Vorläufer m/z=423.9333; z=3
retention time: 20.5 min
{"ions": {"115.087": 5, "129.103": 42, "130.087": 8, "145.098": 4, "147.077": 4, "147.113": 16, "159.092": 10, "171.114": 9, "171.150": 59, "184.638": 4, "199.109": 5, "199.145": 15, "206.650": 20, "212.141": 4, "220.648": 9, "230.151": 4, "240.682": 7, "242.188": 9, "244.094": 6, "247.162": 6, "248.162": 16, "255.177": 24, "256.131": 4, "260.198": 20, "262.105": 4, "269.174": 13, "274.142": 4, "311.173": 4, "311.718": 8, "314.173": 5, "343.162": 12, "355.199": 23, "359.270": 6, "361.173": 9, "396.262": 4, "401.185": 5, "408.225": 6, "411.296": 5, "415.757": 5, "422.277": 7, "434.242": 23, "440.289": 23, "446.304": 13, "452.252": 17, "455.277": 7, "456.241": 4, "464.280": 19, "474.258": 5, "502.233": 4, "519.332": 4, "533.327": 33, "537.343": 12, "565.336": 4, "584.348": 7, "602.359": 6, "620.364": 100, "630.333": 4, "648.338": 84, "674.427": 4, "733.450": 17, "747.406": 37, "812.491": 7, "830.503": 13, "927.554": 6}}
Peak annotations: y1 +K at 147.113, y2 +L at 260.198, y3 +V at 359.270, y4 +S at 446.304, y5 +S at 533.327, y6 +S at 620.364, y7 +L at 733.450, y8 +P at 830.503, y8++ at 415.757, y9 +P at 927.554, y9++ at 464.280, b2 +IK at 242.188, b4 +TP at 440.289, b4++ at 220.648, b5 +P at 537.343, b5++ at 269.174, y1-H2O at 129.103, y1-NH3 at 130.087, y6-H2O at 602.359, y8-H2O at 812.491, y9-H2O++ at 455.277, b4-H2O at 422.277, b5-H2O at 519.332, int(SSS-H2O) at 244.094, int(SSV-H2O) at 256.131, int(SSS) at 262.105, int(SSV) at 274.142, int(SSSV) at 361.173
ID: IKTPPLSSSVLK
Confidence: 99%
Alternatives: none
Elemental formula: C58H104N14O17; Error: +6.0 ppm; Bonds covered: 10 of 11; From protein: Branched-chain-amino-acid aminotransferase (ilvE, Q6M0Y6); Position in protein: 193-204; Neutral mass: 1268.778 Da; Order not fixed by the main ion series: I1-K2
Another precursor seems to contribute: VVDVWTK, charge 2, m/z 423.74; its peaks: b2 at 199.145, y2 at 248.162, b3 at 314.173, y3 at 434.242, y5 at 648.338, y6 at 747.406

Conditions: The study covers Nitratidesulfovibrio vulgaris str. Hildenborough and Methanococcus maripaludis S2. Digest: trypsin. For these measurements the instrument was Orbitrap Exploris 480 and fragmentation was done by HCD.